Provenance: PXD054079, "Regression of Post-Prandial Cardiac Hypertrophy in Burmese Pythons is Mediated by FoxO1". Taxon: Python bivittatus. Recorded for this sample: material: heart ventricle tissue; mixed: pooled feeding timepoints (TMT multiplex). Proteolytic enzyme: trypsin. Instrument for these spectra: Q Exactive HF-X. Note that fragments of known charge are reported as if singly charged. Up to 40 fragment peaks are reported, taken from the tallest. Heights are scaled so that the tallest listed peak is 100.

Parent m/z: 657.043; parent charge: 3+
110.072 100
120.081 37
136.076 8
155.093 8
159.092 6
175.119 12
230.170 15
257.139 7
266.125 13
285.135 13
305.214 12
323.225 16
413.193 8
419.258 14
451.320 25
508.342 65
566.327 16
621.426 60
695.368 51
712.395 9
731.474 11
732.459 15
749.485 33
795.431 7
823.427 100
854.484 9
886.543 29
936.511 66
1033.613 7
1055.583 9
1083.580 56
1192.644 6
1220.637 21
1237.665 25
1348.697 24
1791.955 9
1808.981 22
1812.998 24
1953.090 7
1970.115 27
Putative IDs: {"[+304.2071]-NFEQIFHQLGK[+304.2071]": "99%"}
Modified residues: a TMTpro tag on the N-terminus and a TMTpro tag on K11; Theoretical neutral mass: 1968.1078 Da; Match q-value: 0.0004; Precursor neutral mass: 1968.107 Da
Fragment ions: 110.072 (immonium H); 120.081 (immonium F); 257.139 (internal FH-CO); 266.125 (internal HQ); 285.135 (internal FH); 305.214 (whole tag); 413.193 (internal FHQ); 419.258 (b1); 451.320 (y1); 508.342 (y2); 566.327 (b2); 621.426 (y3); 695.368 (b3); 731.474 (y4-H2O); 732.459 (y4-NH3); 749.485 (y4); 795.431 (a4); 823.427 (b4); 886.543 (y5); 936.511 (b5); 1033.613 (y6); 1055.583 (a6); 1083.580 (b6); 1192.644 (a7); 1220.637 (b7); 1348.697 (b8)